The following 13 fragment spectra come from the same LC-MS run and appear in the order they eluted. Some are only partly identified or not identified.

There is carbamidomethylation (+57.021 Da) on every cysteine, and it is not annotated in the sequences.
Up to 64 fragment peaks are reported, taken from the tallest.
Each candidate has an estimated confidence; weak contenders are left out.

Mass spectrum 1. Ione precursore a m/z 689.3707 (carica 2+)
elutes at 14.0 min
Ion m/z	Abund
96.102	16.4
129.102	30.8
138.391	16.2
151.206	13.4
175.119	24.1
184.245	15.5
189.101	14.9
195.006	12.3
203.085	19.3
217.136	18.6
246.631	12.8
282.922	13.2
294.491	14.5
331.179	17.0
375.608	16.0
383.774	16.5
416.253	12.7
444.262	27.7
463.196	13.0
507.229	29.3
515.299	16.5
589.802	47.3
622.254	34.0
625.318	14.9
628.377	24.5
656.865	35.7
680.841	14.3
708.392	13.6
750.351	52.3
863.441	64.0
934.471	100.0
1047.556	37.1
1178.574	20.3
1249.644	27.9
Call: no reliable match

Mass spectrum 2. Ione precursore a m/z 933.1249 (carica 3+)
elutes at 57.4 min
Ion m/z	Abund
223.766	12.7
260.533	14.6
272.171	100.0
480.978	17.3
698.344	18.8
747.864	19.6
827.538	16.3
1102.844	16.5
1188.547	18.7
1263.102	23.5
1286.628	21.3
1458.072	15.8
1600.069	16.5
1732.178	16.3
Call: ESLDEQRVDLTHALDETTIQNDPR via the M+2 peak
Assignment confidence: 0.60
Also possible: something else (0.40)
Assigned peaks:
272.171 y2
1286.628 b11
747.864 b13²⁺
1188.547 y10

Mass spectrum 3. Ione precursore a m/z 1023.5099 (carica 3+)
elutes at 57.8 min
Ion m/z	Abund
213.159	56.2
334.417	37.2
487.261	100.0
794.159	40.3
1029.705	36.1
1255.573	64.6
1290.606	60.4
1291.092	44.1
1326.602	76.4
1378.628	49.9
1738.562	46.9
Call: VLVSPASGHQLNQHYLDTM(+15.99)FPLDPTNR via the M+2 peak
Assignment confidence: 0.40
Also possible: VLVSPASGHQLN(+0.98)QHYLDTM(+15.99)FPLDPTNR via the M+1 peak (0.10); something else (0.50)
Assigned peaks, taking the likeliest candidate:
487.261 y4
1290.606 b23²⁺
213.159 b2

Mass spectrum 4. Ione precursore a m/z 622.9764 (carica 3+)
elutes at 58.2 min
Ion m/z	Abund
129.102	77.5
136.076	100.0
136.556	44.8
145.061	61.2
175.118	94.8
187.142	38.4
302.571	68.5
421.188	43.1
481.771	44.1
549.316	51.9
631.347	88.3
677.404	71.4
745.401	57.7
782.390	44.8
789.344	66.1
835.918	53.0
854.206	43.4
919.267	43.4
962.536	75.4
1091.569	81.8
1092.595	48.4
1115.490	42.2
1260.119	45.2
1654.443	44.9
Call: SGGTGDEGLEGEVKNFIR via the M+2 peak
Assignment confidence: 0.90
Assigned peaks:
175.118 y1
631.347 y11²⁺
1091.569 y9
962.536 y8
677.404 y5
789.344 b16²⁺
145.061 b2
549.316 y4
481.771 y8²⁺

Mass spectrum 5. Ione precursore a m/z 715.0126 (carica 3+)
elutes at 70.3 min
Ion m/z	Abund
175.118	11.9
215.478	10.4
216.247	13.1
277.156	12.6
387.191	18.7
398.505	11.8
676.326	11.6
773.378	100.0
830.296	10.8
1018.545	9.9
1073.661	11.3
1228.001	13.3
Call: YLVLQMDENYVPAAEETR via the M+2 peak
Assignment confidence: 0.55
Also possible: something else (0.45)
Assigned peaks:
773.378 y7
387.191 y7²⁺
277.156 b2
175.118 y1
676.326 y6

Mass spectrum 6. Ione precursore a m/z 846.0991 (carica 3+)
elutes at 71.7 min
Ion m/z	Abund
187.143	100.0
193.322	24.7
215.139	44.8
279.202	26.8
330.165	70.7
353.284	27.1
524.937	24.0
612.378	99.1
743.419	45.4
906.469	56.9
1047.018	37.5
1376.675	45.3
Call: TLDLASSDEVKNQDIYMPLGGLR via the M+1 peak
Assignment confidence: 0.90
Assigned peaks:
187.143 a2
612.378 y6
330.165 b3
906.469 y8
743.419 y7
1376.675 y12
215.139 b2
1047.018 y19²⁺

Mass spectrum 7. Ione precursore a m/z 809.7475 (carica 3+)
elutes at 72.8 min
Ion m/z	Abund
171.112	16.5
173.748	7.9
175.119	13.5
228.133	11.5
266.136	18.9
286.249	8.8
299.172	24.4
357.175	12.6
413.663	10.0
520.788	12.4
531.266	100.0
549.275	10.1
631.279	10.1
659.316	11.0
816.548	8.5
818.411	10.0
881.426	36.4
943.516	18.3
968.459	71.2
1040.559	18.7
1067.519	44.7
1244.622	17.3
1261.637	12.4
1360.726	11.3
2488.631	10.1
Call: AVQYLNEIKDSVVSGFQW(+15.99)ATR
Assignment confidence: 0.40
Also possible: something else (0.60)
Assigned peaks:
531.266 y4-H2O
968.459 y8
1067.519 y9
881.426 y7
299.172 b3
266.136 y4-H2O²⁺
1244.622 b11-NH3
171.112 b2
175.119 y1
357.175 int(LNE)
1261.637 b11
228.133 int(VQ)
1360.726 b12
659.316 y5-H2O
549.275 y4
818.411 b7

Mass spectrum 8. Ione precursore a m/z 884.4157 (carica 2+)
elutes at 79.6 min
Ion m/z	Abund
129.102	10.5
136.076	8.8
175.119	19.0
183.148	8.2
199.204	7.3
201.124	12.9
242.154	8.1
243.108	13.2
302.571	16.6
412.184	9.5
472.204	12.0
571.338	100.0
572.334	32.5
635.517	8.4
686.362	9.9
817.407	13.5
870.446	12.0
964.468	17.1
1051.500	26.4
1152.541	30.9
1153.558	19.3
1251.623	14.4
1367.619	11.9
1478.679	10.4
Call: ASNQDVTSFMDPWIR via the M+1 peak
Assignment confidence: 0.98
Assigned peaks:
571.338 y4
1152.541 y9
1051.500 y8
175.119 y1
964.468 y7
1251.623 y10
817.407 y6
243.108 int(NQ)
201.124 int(VT)
686.362 y5

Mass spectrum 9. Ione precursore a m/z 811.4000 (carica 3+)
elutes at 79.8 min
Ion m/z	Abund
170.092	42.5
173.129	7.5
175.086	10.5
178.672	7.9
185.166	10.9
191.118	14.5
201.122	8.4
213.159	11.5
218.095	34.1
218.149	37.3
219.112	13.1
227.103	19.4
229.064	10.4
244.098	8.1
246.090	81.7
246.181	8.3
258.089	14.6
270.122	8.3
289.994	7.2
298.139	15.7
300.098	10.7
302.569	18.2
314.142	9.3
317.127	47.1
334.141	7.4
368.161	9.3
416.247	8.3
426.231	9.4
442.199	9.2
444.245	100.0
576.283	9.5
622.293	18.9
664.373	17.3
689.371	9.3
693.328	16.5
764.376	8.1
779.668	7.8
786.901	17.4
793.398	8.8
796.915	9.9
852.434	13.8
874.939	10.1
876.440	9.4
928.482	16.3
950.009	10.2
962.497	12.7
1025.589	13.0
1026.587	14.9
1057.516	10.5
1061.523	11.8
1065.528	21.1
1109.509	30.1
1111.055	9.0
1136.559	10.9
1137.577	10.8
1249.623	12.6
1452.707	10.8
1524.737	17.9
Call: NMAFAFDIDGVLAHGNEAIPEAK via the M+2 peak
Assignment confidence: 0.90
Assigned peaks:
444.245 y4
246.090 b2
317.127 b3
218.149 y2
218.095 a2
1065.528 y10
227.103 int(PE)
928.482 y9
298.139 int(PEA)
191.118 int(AF-CO)
219.112 int(AF)
213.159 int(VL)
185.166 int(VL-CO)
1136.559 y11
300.098 b3-NH3
1057.516 y20²⁺
229.064 b2-NH3
874.939 y17²⁺
426.231 y4-H2O
201.122 y2-NH3
334.141 int(AFD)

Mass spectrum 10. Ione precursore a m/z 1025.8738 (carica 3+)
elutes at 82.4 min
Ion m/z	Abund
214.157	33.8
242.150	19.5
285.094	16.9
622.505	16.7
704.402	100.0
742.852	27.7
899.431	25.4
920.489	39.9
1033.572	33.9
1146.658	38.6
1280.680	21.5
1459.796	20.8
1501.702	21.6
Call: QLCITSADGHTGFLIAELILTDPNFAKK via the M+2 peak
Assignment confidence: 0.90
Assigned peaks:
704.402 y6
920.489 y8
1146.658 y10
1033.572 y9
214.157 a2
742.852 b14-NH3²⁺
899.431 b17-NH3²⁺
1501.702 b14
1459.796 y13
242.150 b2

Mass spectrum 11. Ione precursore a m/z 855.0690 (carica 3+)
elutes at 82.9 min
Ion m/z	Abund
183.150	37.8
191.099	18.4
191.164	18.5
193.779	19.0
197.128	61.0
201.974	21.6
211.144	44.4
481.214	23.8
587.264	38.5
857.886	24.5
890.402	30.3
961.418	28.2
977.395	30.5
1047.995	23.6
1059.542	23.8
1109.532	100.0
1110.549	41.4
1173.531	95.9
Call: QAWNDGAFAPLFAPVYQNM(+15.99)SYR via the M+1 peak
Assignment confidence: 0.60
Also possible: something else (0.40)
Assigned peaks:
1109.532 y9-CH4SO
1173.531 y9
587.264 y9²⁺
977.395 y7
961.418 b9

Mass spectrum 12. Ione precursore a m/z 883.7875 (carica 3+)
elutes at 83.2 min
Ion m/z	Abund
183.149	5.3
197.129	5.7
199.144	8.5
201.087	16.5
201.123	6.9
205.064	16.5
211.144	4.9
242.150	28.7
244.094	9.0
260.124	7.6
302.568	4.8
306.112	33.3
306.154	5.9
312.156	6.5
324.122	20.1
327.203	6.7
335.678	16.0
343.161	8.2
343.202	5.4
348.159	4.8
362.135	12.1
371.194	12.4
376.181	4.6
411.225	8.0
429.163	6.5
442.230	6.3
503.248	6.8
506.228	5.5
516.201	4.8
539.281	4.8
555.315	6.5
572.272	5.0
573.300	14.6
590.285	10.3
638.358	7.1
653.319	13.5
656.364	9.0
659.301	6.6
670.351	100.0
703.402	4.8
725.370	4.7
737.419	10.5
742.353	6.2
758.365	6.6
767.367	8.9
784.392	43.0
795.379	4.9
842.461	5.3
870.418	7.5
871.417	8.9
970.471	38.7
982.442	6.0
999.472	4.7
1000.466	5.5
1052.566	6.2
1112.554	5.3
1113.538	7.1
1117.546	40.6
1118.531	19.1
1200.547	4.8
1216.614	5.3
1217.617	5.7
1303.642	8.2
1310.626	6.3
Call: VVQDLTVSPIYESVFWNPPATER via the M+2 peak
Assignment confidence: 0.99
Assigned peaks:
670.351 y6
784.392 y7
1117.546 y9
970.471 y8
335.678 y6²⁺
573.300 y5
653.319 y6-NH3
737.419 b7-H2O
590.285 int(PIYES)
244.094 int(QD)
656.364 b6
767.367 y7-NH3
199.144 b2
343.161 int(VQD)
1303.642 y11
638.358 b6-H2O
201.123 int(TV)
503.248 int(PIYE)
327.203 b3
555.315 b5
442.230 b4
1217.617 y10 13C
183.149 int(PI-CO)
842.461 b8
1216.614 y10
211.144 int(PI)

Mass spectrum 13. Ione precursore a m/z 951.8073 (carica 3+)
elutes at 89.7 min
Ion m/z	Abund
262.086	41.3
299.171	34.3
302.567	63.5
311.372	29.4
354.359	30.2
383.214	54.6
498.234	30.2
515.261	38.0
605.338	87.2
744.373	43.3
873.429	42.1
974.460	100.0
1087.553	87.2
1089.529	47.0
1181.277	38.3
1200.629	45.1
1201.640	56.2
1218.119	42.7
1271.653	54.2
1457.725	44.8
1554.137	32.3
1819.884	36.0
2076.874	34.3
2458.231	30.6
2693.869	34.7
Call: ALNM(+15.99)TSLADVNTFADAILTEVFDHAR via the M+2 peak
Assignment confidence: 0.90
Assigned peaks:
974.460 y8
1087.553 y9
1201.640 y10 13C
383.214 y3
1271.653 y11
1200.629 y10
1457.725 y13
744.373 y6
873.429 y7
1819.884 y16
299.171 b3
498.234 y4

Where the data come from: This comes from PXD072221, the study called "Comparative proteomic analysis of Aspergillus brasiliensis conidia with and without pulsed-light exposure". Taxonomy: Aspergillus brasiliensis CBS 101740. The proteins underwent trypsin digestion. The experiment used Q Exactive HF as its mass spectrometer.